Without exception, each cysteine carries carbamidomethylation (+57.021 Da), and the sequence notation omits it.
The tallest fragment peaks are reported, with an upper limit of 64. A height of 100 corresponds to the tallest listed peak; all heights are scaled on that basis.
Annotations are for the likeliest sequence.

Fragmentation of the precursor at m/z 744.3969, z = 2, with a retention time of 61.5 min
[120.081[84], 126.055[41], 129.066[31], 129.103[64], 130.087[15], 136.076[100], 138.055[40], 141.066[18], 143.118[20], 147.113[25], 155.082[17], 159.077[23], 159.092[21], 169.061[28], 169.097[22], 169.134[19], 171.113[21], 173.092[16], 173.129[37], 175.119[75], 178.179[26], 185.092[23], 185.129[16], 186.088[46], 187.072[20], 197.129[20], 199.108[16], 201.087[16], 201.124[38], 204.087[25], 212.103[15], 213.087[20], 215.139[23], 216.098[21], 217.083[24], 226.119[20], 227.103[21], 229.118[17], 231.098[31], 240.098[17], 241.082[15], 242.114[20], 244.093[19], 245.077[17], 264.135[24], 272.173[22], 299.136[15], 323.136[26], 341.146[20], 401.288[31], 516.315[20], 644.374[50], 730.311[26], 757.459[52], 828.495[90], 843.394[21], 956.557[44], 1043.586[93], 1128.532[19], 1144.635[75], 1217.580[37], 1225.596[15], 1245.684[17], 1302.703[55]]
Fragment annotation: 175.119 is y1 +R, 401.288 is y3 +II, 516.315 is y4 +D, 644.374 is y5 +Q, 757.459 is y6 +I, 828.495 is y7 +A, 956.557 is y8 +Q, 1043.586 is y9 +S, 1144.635 is y10 +T, 1245.684 is y11 +T, 1302.703 is y12 +G, 186.088 is b2 +GQ, 169.061 is b2-17
ID: GQGTTSQAIQDIIR (prob. 99%)
Chemical formula: C61H106N20O23 | Explained intensity: 34% | Bonds covered: 11 of 13 | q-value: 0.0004 | Protein match: Isocitrate dehydrogenase [NAD] subunit gamma 1, mitochondrial (Idh3g, P70404) | Observed mass: 1486.779 Da | Cleavage: one end was not made by the enzyme | Residues whose order the peaks leave open: G1-Q2

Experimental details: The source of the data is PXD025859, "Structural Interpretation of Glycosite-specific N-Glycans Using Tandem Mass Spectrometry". Cleavage enzyme: trypsin. The fragmentation method was HCD, and the measurements were made on Orbitrap Fusion Lumos.